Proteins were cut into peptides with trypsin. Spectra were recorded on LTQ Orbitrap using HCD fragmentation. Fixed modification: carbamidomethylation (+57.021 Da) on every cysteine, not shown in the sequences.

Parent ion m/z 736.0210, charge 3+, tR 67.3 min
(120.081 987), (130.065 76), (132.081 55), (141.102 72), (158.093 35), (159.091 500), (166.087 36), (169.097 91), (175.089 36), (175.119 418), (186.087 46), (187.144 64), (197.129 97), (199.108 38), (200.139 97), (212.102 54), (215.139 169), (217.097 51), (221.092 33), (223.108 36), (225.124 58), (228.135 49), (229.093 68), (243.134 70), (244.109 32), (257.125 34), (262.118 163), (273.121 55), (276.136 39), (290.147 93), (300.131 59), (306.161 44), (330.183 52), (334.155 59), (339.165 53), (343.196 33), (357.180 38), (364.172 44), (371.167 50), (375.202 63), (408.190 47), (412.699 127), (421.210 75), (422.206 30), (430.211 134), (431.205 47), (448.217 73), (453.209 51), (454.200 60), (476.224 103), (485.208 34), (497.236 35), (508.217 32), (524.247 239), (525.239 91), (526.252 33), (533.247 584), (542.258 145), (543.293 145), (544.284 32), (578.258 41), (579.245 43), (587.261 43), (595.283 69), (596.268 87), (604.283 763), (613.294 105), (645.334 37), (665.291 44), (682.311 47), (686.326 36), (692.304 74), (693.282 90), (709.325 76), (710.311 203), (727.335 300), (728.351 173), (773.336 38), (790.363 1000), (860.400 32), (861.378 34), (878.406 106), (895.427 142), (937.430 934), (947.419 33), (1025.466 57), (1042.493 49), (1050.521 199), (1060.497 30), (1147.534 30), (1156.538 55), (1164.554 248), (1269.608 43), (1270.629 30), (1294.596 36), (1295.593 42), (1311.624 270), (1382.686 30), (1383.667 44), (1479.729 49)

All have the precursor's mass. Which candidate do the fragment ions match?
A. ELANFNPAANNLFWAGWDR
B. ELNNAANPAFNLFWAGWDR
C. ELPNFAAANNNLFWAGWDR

The answer is B. The number of matched b and y ions is 13 for A, 20 for B and 13 for C.

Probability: 0.99
Fragment assignments: [(120.08, "immonium F"), (141.10, "internal-PA-CO"), (158.09, "y1-NH3+"), (159.09, "immonium W"), (169.10, "internal-PA"), (175.12, "y1+"), (186.09, "internal-NA"), (200.14, "internal-LN-CO"), (212.10, "internal-NP"), (215.14, "a2+"), (225.12, "b2-H2O+"), (228.14, "internal-LN"), (229.09, "internal-NN"), (243.13, "b2+"), (244.11, "internal-GW"), (257.13, "internal-NAA"), (262.12, "internal-FN"), (273.12, "y2-NH3+"), (290.15, "y2+"), (300.13, "internal-NNA"), (306.16, "internal-FW-CO"), (334.16, "internal-FW"), (339.17, "b3-H2O+"), (357.18, "b3+"), (371.17, "internal-NNAA"), (375.20, "internal-FNL"), (430.21, "internal-NPAF"), (453.21, "b4-H2O+"), (454.20, "b4-NH3+"), (476.22, "y3+"), (524.25, "b5-H2O+"), (533.25, "y4+"), (542.26, "b5+"), (543.29, "internal-PAFNL"), (587.26, "y5-NH3+"), (595.28, "b6-H2O+"), (596.27, "b6-NH3+"), (604.28, "y5+"), (613.29, "b6+"), (709.33, "b7-H2O+"), (710.31, "b7-NH3+"), (727.34, "b7+"), (773.34, "y6-NH3+"), (790.36, "y6+"), (878.41, "b9-NH3+"), (895.43, "b9+"), (937.43, "y7+"), (1025.47, "b10-NH3+"), (1042.49, "b10+"), (1050.52, "y8+"), (1147.53, "y9-NH3+"), (1156.54, "b11+"), (1164.55, "y9+"), (1269.61, "b12+"), (1294.60, "y10-NH3+"), (1295.59, "y10-NH3+ iso1"), (1311.62, "y10+"), (1479.73, "y12+")]